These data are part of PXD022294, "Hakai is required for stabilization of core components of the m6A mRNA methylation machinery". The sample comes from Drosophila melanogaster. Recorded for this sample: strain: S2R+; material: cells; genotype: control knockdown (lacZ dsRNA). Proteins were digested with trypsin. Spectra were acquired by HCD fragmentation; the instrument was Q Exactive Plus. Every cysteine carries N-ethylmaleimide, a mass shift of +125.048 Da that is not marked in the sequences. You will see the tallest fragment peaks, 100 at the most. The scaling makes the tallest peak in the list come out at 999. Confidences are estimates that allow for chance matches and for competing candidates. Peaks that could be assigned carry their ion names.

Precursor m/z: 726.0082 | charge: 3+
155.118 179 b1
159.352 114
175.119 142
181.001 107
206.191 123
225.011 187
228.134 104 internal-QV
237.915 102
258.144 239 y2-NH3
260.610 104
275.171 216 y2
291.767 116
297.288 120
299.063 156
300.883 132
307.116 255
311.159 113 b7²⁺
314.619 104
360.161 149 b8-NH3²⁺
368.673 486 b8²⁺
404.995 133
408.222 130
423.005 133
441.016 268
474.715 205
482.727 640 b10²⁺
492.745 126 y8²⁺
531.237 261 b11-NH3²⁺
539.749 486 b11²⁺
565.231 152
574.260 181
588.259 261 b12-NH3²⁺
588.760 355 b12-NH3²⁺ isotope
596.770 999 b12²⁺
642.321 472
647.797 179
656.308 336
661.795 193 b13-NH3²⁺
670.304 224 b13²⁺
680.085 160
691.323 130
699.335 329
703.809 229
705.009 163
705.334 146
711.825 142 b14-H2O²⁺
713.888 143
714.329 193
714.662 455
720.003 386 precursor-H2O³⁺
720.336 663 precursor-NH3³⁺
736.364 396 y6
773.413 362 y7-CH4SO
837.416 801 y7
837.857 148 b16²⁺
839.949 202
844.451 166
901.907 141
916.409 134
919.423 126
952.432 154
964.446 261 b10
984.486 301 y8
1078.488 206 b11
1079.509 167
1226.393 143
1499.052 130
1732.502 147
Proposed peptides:
#1 [Delta:H(2)C(2)]-KGGAGHSDLDNNFTM[Oxidation]SQVQK | strong, 90%
Mods: an acetaldehyde adduct on the N-terminus and oxidation on M15; Monoisotopic mass: 2175.0015 Da; Precursor mass error: +0.6 ppm; Matched intensity: 54%; Bond coverage: 10 of 19; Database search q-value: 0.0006; Protein's organism: Drosophila melanogaster